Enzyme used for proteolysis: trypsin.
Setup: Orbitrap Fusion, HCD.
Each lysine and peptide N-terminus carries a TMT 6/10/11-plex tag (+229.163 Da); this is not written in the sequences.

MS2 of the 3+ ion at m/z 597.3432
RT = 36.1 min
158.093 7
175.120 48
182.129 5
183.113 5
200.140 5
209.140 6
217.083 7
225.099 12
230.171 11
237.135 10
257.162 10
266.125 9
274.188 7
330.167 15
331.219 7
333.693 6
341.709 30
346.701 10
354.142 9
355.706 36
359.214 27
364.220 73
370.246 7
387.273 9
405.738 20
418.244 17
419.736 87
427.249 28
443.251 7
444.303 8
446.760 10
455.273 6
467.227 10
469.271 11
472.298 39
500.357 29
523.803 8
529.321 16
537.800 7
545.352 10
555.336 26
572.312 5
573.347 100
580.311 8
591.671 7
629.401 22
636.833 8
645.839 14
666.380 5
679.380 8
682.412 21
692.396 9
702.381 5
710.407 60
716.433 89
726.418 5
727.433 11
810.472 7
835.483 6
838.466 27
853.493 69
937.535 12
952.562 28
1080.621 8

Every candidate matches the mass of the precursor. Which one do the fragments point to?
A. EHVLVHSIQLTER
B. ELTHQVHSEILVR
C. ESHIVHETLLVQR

The answer is ELTHQVHSEILVR, option B. Matched b and y ion counts: 2 for A, 22 for B and 2 for C.

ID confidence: very high, 99%
Fragment annotation: b3 at 573.347, y6 at 716.433, b5 2+ at 419.736, y7 at 853.493, b4 at 710.407, y1 at 175.120, b2 at 472.298, b4 2+ at 355.706, y4 at 500.357, y8 at 952.562, y7 2+ at 427.249, b1 at 359.214, b5 at 838.466, b3-H2O at 555.336, y5 at 629.401, a4 at 682.412, y7-H2O 2+ at 418.244, SEI internal at 330.167, b9 2+ at 645.839, HS internal at 225.099, b6 at 937.535, b6 2+ at 469.271, tag ion at 230.171, y2-NH3 at 257.162, VH internal at 237.135, b4-H2O 2+ at 346.701, HSEI internal at 467.227, a3 at 545.352, y3 at 387.273, b4-H2O at 692.396, HQ internal at 266.125, HSE internal at 354.142, b9-H2O 2+ at 636.833, y9 at 1080.621, a2 at 444.303, p-NH3 3+ at 591.671, SE internal at 217.083, a1 at 331.219, y3-NH3 at 370.246, y2 at 274.188, b7 2+ at 537.800, a5 at 810.472, y1-NH3 at 158.093, SEIL internal at 443.251, y7-H2O at 835.483, VH-CO internal at 209.140, b10 2+ at 702.381, b8-H2O 2+ at 572.312